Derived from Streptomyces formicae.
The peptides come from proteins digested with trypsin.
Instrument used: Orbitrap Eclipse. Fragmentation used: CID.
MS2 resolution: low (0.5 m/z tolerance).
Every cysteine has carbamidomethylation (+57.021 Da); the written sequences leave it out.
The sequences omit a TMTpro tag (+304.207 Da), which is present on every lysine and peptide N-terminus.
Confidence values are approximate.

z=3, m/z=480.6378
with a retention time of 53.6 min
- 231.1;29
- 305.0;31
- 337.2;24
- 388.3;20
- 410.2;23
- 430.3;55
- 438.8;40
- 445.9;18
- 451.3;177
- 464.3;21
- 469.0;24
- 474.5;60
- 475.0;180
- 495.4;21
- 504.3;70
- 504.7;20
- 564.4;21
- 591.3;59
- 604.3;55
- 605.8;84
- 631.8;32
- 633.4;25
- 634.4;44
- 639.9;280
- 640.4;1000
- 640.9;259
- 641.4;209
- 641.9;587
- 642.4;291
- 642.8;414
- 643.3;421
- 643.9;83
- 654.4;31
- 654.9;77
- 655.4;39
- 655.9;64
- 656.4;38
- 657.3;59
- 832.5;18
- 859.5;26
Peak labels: y1 +K (451.3), y2 +I (564.4), y5 +PNG (832.5), b4^2+ (410.2), b5^2+ +G (438.8), b6^2+ +I (495.4), b2-NH3 (591.3), b5-NH3 (859.5), precursor-H2O^3+ (475.0)
Possible sequences: {"RFPNGIK": 0.90}
PTMs: only the fixed ones
Mass error: +0.7 ppm
Backbone bonds with an ion: 4 of 6